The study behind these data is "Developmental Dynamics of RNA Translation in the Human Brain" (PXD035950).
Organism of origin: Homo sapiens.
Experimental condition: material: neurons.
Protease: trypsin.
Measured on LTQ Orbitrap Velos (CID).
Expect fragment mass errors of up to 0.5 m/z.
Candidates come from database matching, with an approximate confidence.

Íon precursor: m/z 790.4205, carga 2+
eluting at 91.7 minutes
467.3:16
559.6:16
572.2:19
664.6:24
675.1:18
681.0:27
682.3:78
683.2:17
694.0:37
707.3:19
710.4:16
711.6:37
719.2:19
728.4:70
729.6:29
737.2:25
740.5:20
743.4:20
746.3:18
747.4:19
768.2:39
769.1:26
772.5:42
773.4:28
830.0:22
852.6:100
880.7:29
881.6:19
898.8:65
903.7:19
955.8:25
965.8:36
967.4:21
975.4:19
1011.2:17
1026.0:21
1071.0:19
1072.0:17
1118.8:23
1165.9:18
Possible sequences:
1. VNNSSLIGLGYTQTL, probability 90%
Mods: none
Precursor error: +0.7 ppm
Bond coverage: 6 of 14
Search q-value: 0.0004
Peptide ends: one end was not made by the enzyme
Order not shown by the fragments: V1-S4, S5-L6, G8-L9, T12-L15
Fragment assignments: y6-H2O 664.6; y6 682.3; y6 M+1 683.2; b7-NH3 711.6; b7 728.4; b7 M+1 729.6; y8 852.6; b9-H2O 880.7; b9-H2O M+1 881.6; b9 898.8; b10 955.8; y9 965.8; b11 1118.8; y11 1165.9